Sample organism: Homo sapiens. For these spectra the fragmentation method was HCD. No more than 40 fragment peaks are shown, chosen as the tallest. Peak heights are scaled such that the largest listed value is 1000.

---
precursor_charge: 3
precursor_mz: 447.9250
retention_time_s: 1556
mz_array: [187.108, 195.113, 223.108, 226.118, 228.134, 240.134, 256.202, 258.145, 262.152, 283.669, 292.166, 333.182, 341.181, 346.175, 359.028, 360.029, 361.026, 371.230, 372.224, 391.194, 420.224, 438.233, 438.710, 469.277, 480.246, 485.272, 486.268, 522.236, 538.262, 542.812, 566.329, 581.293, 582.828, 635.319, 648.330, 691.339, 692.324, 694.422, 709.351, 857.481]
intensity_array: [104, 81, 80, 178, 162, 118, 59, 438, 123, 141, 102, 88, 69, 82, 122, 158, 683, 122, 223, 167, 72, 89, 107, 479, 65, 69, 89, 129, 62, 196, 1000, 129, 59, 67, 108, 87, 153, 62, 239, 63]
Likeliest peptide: [Acetyl]-SKLNYKPPPQK
Posterior probability: 99%
PTMs: acetylation on the N-terminus
Chemical formula: C62H100N16O17
Theoretical neutral mass: 1340.7452 Da
Precursor error: +5.9 ppm
Share of listed intensity explained: 58%
Cleavages seen: 7 of 10
Source protein: Rho GDP-dissociation inhibitor 2 (ARHGDIB, P52566)
Position in protein: 20-30
Organism: Homo sapiens
Observed mass: 1340.753 Da
Residues whose order the peaks leave open: S1-K2, P9-K11
Assigned peaks: y3 372.224, y4 469.277, y5 566.329, y5++ 283.669, y6 694.422, y7 857.481, y8++ 486.268, y9++ 542.812, b2 258.145, b3 371.230, b4 485.272, b5 648.330, b2-H2O 240.134, internal PP 195.113, internal PQ 226.118, internal LN 228.134, internal YK 292.166, internal LNY 391.194, internal PPPQ 420.224